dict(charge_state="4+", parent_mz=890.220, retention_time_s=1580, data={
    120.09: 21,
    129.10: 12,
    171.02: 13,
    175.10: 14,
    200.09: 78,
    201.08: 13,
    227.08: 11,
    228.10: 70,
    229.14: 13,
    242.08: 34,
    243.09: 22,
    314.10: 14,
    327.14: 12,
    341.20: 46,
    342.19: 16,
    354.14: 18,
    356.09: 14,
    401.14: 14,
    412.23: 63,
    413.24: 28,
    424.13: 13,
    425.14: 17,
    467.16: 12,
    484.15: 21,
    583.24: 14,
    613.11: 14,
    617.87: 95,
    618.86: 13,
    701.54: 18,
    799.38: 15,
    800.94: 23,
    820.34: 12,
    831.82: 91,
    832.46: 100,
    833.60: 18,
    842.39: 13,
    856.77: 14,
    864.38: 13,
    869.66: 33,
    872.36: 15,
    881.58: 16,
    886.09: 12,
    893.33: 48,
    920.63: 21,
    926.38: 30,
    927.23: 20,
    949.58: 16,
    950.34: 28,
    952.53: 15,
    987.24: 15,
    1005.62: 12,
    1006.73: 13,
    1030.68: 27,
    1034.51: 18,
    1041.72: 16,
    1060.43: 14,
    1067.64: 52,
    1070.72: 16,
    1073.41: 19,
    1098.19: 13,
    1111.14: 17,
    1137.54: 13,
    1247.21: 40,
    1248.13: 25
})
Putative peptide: NLLQNQAVAIPEEQAVKDEEREDSLVNLPPAK, fairly confident
PTMs: none; Molecular formula: C153H253N43O54; Monoisotopic mass: 3556.8373 Da; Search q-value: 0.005; Order not fixed by the main ion series: N1-L2, Q6-A7, P11-Q14, A15-L28, P29-K32
Marked peaks: 412.23 y4; 1005.62 y18(2+); 1247.21 y22(2+); 831.82 y22(3+); 869.66 y23(3+) +I; 893.33 y24(3+) +A; 926.38 y25(3+) +V; 1030.68 y28(3+) +NQA; 1073.41 y29(3+) +Q; 228.10 b2 +NL; 341.20 b3 +L; 583.24 b5 +QN; 881.58 b8 +QAV; 952.53 b9 +A; 129.10 y1-H2O; 864.38 b8-NH3; 200.09 a2 or y2-H2O; 920.63 y16(2+) or y9-H2O; 886.09 prec-H2O(4+)

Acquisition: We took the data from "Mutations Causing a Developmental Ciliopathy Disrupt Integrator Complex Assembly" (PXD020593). Species in the dataset: Drosophila melanogaster and Homo sapiens. Cleavage enzyme: trypsin. Acquisition instrument: Orbitrap Fusion. Fragment m/z values are accurate only to about 0.5.